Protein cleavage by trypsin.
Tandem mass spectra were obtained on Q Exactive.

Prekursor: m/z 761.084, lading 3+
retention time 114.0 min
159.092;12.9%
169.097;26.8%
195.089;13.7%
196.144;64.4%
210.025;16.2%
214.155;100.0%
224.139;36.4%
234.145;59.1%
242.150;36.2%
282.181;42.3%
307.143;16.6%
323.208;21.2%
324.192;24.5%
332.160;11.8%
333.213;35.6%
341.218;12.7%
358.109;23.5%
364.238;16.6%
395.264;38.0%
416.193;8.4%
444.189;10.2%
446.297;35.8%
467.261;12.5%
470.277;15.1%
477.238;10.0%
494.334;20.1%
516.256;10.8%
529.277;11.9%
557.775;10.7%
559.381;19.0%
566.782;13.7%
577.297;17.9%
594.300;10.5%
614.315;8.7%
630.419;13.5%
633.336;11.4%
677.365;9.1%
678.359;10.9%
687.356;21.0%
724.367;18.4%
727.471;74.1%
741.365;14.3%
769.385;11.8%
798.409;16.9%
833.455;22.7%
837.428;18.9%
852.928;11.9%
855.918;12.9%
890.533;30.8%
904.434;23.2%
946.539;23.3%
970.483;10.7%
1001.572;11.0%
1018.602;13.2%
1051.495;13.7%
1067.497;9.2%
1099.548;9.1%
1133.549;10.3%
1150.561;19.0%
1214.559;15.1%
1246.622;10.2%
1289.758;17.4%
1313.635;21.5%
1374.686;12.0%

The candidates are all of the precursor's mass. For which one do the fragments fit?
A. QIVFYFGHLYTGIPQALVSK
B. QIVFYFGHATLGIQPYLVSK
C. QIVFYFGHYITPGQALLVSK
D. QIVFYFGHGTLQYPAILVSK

Answer: D, QIVFYFGHGTLQYPAILVSK. Number of matched b and y ions: 7 for A, 7 for B, 9 for C and 12 for D.

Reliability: confident
Labelled peaks:
y2 234.15
y3 333.21
y4 446.30
y5 559.38
y6 630.42
y7 727.47
y7++ 364.24
y8 890.53
y9 1018.60
b2 242.15
b3 341.22
b10 1150.56
y9-NH3 1001.57
b2-H2O 224.14
b3-H2O 323.21
b3-NH3 324.19
b4-H2O 470.28
b5-H2O 633.34
b7-H2O 837.43
b9-H2O++ 516.26
b10-NH3 1133.55
b10-H2O++ 566.78
b11-NH3 1246.62
b12-NH3 1374.69
b12-H2O++ 687.36
b15-H2O++ 852.93
a2 214.16
internal-PA 169.10
internal-GH 195.09
internal-PAI 282.18
internal-YPA 332.16
internal-PAIL 395.26
internal-PAILV 494.33